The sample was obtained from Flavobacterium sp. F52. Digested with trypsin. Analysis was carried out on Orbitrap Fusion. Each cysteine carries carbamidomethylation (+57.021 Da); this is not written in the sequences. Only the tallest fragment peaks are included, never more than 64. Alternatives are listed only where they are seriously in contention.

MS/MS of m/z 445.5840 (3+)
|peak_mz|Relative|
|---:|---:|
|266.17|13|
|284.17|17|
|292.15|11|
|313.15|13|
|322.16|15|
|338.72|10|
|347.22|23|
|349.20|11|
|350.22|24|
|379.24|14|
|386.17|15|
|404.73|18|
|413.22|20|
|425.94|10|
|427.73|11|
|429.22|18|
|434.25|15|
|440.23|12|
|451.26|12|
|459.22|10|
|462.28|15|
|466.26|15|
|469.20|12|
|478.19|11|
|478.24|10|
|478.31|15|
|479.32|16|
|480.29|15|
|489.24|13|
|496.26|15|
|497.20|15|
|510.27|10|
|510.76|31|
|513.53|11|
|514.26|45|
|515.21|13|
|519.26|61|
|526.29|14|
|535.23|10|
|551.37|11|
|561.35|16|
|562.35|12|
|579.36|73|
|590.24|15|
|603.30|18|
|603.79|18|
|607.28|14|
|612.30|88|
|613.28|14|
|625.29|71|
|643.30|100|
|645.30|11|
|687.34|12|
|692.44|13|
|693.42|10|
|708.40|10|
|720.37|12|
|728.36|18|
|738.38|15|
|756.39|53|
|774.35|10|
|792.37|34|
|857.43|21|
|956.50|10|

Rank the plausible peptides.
{"KHIVTLETEHK": "99%"}

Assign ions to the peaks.
284.17: y2
313.15: y5-H2O++
322.16: y5++
350.22: internal HIV
379.24: b3
413.22: y3
429.22: y7++
451.26: internal HIVT
478.31: b4
496.26: y4-H2O
497.20: internal ETEH
514.26: y4
526.29: b9++
561.35: b5-H2O
562.35: b5-NH3
579.36: b5
625.29: y5-H2O
643.30: y5
692.44: b6
738.38: y6-H2O
756.39: y6
857.43: y7
956.50: y8

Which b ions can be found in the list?
b3, b4, b5, b6 and b9.

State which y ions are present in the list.
y2, y3, y4, y5, y6, y7 and y8.